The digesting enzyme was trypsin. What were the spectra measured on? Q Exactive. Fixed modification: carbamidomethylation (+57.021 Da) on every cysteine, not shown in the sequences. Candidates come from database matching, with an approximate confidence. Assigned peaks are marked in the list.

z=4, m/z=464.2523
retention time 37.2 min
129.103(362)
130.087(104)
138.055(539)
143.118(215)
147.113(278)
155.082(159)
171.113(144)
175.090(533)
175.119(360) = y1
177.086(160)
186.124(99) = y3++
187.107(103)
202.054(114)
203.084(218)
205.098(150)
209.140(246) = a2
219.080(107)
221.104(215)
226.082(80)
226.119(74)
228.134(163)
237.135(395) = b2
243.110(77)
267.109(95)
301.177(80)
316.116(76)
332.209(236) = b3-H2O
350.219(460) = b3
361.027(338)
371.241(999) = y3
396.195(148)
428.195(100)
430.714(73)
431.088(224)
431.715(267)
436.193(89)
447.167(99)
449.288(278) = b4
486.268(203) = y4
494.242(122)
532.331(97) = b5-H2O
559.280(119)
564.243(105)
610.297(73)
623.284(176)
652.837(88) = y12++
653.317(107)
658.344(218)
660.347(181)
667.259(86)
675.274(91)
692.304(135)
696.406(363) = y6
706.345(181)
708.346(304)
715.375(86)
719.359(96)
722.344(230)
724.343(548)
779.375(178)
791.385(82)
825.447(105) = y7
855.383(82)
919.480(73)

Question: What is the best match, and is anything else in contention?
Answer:
* HVIVTSGPTHEPIDPVR	near certain, 99%

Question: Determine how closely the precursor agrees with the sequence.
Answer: Expected m/z 464.2522; deviation +0.3 ppm.

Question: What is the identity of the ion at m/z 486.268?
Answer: Peak m/z 486.268 -> y4: the last 4 residues (DPVR), charge 1+.

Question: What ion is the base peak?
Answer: The ion y3 accounts for m/z 371.241: the last 3 residues (PVR), charge 1+.